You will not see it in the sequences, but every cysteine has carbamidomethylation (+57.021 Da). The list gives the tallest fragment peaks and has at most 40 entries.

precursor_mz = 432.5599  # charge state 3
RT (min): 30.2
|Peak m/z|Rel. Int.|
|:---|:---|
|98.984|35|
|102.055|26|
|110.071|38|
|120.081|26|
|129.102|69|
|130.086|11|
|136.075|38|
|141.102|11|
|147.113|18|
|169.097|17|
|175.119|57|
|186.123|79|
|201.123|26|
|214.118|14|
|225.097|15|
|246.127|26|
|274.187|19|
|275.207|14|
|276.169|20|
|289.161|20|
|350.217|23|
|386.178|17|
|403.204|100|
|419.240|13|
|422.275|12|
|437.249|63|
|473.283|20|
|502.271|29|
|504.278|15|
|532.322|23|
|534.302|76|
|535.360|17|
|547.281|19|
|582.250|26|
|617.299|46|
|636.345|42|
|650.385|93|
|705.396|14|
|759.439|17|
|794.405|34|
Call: LVHSLEDVNNR - 99%
Mods: none | Chemical formula: C54H90N18O19 | Theoretical neutral mass: 1294.6630 Da | Share of listed intensity explained: 38% | Cleavages seen: 7 of 10 | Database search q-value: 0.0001 | Order taken from the database: L1-H3, L5-E6
Fragment matches: 102.055 = imm(E) | 110.071 = imm(H) | 175.119 = y(1) | 289.161 = y(2) | 350.217 = b(3) | 386.178 = y(3)-NH3 | 403.204 = y(3) | 419.240 = b(4)-H2O | 437.249 = b(4) | 502.271 = y(4) | 532.322 = b(5)-H2O | 617.299 = y(5) | 794.405 = b(7)

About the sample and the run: Organism: Schistosoma mansoni. For digestion, trypsin was used. The mass spectrometer was Q Exactive HF.